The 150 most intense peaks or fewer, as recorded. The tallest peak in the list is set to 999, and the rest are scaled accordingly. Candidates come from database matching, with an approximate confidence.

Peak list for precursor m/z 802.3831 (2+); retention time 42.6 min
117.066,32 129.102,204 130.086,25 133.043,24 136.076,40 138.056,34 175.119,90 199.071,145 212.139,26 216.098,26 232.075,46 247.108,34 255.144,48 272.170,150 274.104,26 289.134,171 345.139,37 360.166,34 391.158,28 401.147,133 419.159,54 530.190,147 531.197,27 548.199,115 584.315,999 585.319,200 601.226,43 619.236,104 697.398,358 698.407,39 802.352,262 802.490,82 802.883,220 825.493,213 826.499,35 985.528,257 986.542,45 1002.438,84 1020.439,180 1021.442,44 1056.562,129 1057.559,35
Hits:
1) [Gln->pyro-Glu]-QYGSEAC[Carbamidomethyl]KLPSQPR	0.99
Molecular formula: C68H106N20O23S | Mass error: +3.5 ppm | Bonds covered: 8 of 13 | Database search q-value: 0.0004 | Stretches of unproven order: Q1-S4, P10-Q12
Assignments: 133.04 (imm(C(cam))) | 136.08 (imm(Y)) | 175.12 (y(1)) | 216.10 (int SQ) | 232.08 (int AC[Carbamidomethyl]) | 247.11 (a(2)) | 255.14 (y(2)-17) | 272.17 (y(2)) | 274.10 (int GSE) | 289.13 (int C[Carbamidomethyl]K) | 345.14 (int GSEA) | 391.16 (a(4)) | 401.15 (b(4)-18) | 419.16 (b(4)) | 530.19 (b(5)-18) | 531.20 (b(5)-18 isotope) | 548.20 (b(5)) | 584.32 (y(5)) | 585.32 (y(5) isotope) | 601.23 (b(6)-18) | 619.24 (b(6)) | 697.40 (y(6)) | 698.41 (y(6) isotope) | 825.49 (y(7)) | 826.50 (y(7) isotope) | 985.53 (y(8)) | 1002.44 (b(9)-18) | 1020.44 (b(9)) | 1021.44 (b(9) isotope) | 1056.56 (y(9)) | 1057.56 (y(9) isotope)

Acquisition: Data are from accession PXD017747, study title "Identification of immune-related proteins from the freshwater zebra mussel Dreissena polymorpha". Sample origin: Dreissena polymorpha. The protein sample was treated with trypsin for digestion. Mass spectrometer used: Q Exactive HF.